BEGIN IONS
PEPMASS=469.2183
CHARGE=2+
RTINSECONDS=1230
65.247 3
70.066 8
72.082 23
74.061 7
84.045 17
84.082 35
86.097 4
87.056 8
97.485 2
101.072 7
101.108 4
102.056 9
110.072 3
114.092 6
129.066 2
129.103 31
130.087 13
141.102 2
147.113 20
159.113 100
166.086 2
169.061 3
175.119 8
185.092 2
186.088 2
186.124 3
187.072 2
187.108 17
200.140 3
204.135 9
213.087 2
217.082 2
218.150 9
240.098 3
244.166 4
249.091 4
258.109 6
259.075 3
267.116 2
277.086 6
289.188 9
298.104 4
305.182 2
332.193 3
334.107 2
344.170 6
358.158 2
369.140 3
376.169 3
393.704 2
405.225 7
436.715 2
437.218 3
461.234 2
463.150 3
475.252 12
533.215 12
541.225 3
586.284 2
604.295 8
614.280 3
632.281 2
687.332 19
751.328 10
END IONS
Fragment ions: imm. V (72.082) | imm. E-H2O (84.045) | imm. K-NH3 (84.082) | imm. K (101.108) | imm. E (102.056) | y1-H2O (129.103) | y1-NH3 (130.087) | y1 (147.113) | a2 (159.113) | int EG-H2O (169.061) | int EG (187.072) | b2 (187.108) | y2-H2O (200.140) | y2 (218.150) | int GEA-H2O (240.098) | int M[Oxidation]E-CO (249.091) | int GEA (258.109) | int M[Oxidation]E-H2O (259.075) | int M[Oxidation]E (277.086) | y3 (289.188) | int M[Oxidation]EG (334.107) | y7-CH4SO(2+) (344.170) | y7(2+) (376.169) | prec-CH4SO(2+) (437.218) | int M[Oxidation]EGE (463.150) | y5 (475.252) | y6-H2O (586.284) | y6 (604.295) | y7-CH4SO (687.332) | y7 (751.328)
Best hit: SVM[Oxidation]EGEAAK (confident)
Cleavages seen: 6 of 8; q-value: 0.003; Specificity: one end was not made by the enzyme

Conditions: Recorded for this sample: organism: Montipora capitata; material: coral tissue and skeletal matrix. Enzyme: trypsin. Note that the data were acquired on Q Exactive with HCD fragmentation.